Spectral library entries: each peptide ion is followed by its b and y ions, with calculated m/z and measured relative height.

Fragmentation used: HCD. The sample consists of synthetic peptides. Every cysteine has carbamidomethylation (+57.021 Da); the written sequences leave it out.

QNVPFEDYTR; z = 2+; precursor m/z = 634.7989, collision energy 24
175.119	1	y1
243.109	22	b2
276.167	1	y2
342.177	30	b3
439.230	4	y3
464.214	52	y7^2
513.748	5	y8^2
554.257	4	y4
683.299	6	y5
715.341	1	b6
830.368	7	y6
927.421	100	y7
1026.489	9	y8
1140.532	1	y9

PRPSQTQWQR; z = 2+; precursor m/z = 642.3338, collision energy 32
175.119	50	y1
254.161	85	b2
515.757	10	y8^2
593.807	18	y9^2
795.411	17	b7
981.490	17	b8
1030.506	100	y8
1109.549	21	b9

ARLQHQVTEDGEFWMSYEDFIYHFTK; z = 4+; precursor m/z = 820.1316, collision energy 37
147.113	19	y1
248.160	11	y2
367.706	53	b6^2
395.229	21	y3
417.241	10	b7^2
467.764	6	b8^2
469.288	16	b4
532.286	46	b9^2
532.288	46	y4
589.799	28	b10^2
606.347	36	b5
610.286	3	b15^3
618.310	32	b11^2
639.297	4	b16^3
682.831	100	b12^2
695.351	26	y5
725.338	4	y11^2
734.406	17	b6
756.365	48	b13^2
808.435	15	y6
833.474	14	b7
849.405	12	b14^2
955.504	15	y7
1070.531	16	y8
1178.591	10	b10
1199.573	16	y9
1364.655	16	b12
1449.668	12	y11
1511.724	5	b13

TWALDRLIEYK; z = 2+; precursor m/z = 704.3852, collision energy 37
147.113	52	y1
288.134	60	b2
310.176	65	y2
359.171	17	b3
372.195	2	b6^2
411.248	1	y6^2
428.737	2	b7^2
439.219	16	y3
472.255	2	b4
525.303	2	y8^2
552.303	11	y4
560.822	4	y9^2
587.282	1	b5
653.861	6	y10^2
665.387	5	y5
743.383	22	b6
821.488	21	y6
856.468	18	b7
936.515	17	y7
969.552	21	b8
1049.599	29	y8
1098.594	63	b9
1120.636	100	y9
1261.658	6	b10
1306.715	3	y10

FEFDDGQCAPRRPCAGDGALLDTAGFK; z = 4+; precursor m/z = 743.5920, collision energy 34
147.113	59	y1
277.118	100	b2
294.181	42	y2
351.203	50	y3
422.240	23	y4
523.287	53	y5
638.314	20	y6
658.339	4	y19^3
751.398	21	y7
773.376	43	y22^3
811.718	30	y23^3
824.909	6	y16^2
850.060	21	y24^3
864.483	5	y8
899.083	68	y25^3
942.418	43	b26^3
951.486	5	y18^2
992.541	17	y10
1275.560	9	b23^2

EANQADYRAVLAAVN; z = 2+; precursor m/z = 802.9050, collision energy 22
133.061	13	y1
201.087	1	b2
232.129	24	y2
303.166	14	y3
315.130	1	b3
374.203	12	y4
443.188	2	b4
487.287	10	y5
510.231	3	b9^2
514.226	2	b5
559.765	8	b10^2
586.356	1	y6
616.307	21	b11^2
629.253	1	b6
651.826	69	b12^2
657.393	1	y7
687.344	100	b13^2
702.865	1	y13^2
736.878	25	b14^2
792.316	1	b7
813.494	1	y8
948.417	1	b8
976.557	1	y9
1019.454	2	b9
1091.584	3	y10
1118.522	11	b10
1162.621	3	y11
1231.607	11	b11
1290.680	1	y12
1302.644	14	b12
1373.681	13	b13
1472.749	1	b14

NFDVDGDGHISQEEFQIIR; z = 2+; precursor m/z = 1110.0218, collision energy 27
175.119	30	y1
262.119	32	b2
288.203	14	y2
377.146	27	b3
401.287	13	y3
476.214	13	b4
529.346	12	y4
591.241	10	b5
676.414	17	y5
728.881	13	y12^2
763.289	14	b7
786.394	3	y13^2
805.457	18	y6
814.905	47	y14^2
872.418	29	y15^2
921.953	45	y16^2
934.499	17	y7
957.370	38	b9
979.466	30	y17^2
1053.000	8	y18^2
1062.558	18	y8
1070.454	45	b10
1149.590	100	y9
1157.486	8	b11
1262.674	39	y10
1285.544	6	b12
1399.733	13	y11
1414.587	7	b13
1456.754	28	y12
1543.630	6	b14
1571.781	7	y13
1628.803	17	y14
1690.698	5	b15
1743.830	19	y15
1818.757	3	b16
1931.841	3	b17
1957.925	3	y17

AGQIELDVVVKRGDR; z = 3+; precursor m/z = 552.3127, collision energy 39
129.066	45	b2
175.119	100	y1
252.138	1	y4^2
257.124	55	b3
316.185	2	y5^2
347.167	9	y3
365.720	9	y6^2
370.208	4	b4
415.254	13	y7^2
464.788	92	y8^2
503.268	3	y4
522.301	48	y9^2
578.844	61	y10^2
631.363	3	y5
643.365	97	y11^2
699.907	59	y12^2
730.432	4	y6
763.936	3	y13^2
792.447	6	y14^2
829.500	3	y7
928.569	1	y8
1043.596	1	y9

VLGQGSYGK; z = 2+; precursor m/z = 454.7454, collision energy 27
147.113	1	y1
204.134	3	y2
213.160	20	b2
270.181	2	b3
320.158	1	y6^2
348.669	1	y7^2
367.198	4	y3
398.240	1	b4
405.211	6	y8^2
454.230	2	y4
511.251	12	y5
639.310	3	y6
696.331	100	y7
809.415	22	y8

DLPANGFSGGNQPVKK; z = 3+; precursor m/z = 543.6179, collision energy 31
147.113	82	y1
229.118	51	b2
275.208	34	y2
414.240	12	y8^2
457.756	9	y9^2
471.329	67	y4
531.291	10	y10^2
559.801	44	y11^2
616.823	23	y12^2
652.341	29	y13^2
700.868	100	y14^2
770.452	9	y7
802.373	10	b8
827.473	37	y8
914.505	46	y9
1118.595	11	y11

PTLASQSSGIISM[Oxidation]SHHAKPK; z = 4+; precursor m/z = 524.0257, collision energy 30
147.113	32	y1
199.108	10	b2
244.166	38	y2
312.192	7	b3
372.261	4	y3
383.229	19	b4
384.538	11	y10^3
422.233	5	y11^3
470.261	12	b5
499.261	5	y14^3
519.761	62	y9^2
576.303	100	y10^2
598.320	16	b6
632.845	15	y11^2
661.356	58	y12^2
685.352	14	b7
704.872	35	y13^2
748.388	19	y14^2
829.405	11	b9
861.417	7	b17^2

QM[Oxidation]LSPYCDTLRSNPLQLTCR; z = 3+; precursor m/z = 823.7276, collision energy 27
175.119	2	y1
276.101	10	b2
389.185	3	b3
476.217	4	b4
549.281	3	y4
677.340	6	y5
729.896	13	y12^2
787.409	6	y13^2
867.425	12	y14^2
887.477	8	y7
948.956	8	y15^2
997.483	100	y16^2
1040.999	33	y17^2
1097.541	31	y18^2

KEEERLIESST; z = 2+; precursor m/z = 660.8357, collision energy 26
120.066	18	y1
207.098	23	y2
294.130	9	y3
387.187	5	b3
423.172	15	y4
449.753	14	b7^2
514.275	67	b8^2
516.230	6	b4
557.791	67	b9^2
601.307	100	b10^2
672.331	6	b5
785.415	10	b6
805.441	9	y7
898.499	41	b7
934.484	17	y8
1027.542	32	b8
1063.527	46	y9
1114.574	13	b9
1192.569	58	y10
1201.606	8	b10

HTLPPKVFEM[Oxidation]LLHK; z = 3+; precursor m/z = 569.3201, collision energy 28
147.113	59	y1
225.129	7	b4^2
239.114	45	b2
284.172	14	y2
337.703	8	b6^2
352.198	16	b3
387.237	13	b7^2
449.251	9	b4
467.247	16	y7^2
516.781	23	y8^2
629.355	7	y10^2
655.352	11	b11^2
657.375	18	y5
677.881	100	y11^2
734.423	40	y12^2
780.424	42	b13^2
784.947	25	y13^2
786.418	13	y6
933.486	45	y7
1032.555	15	y8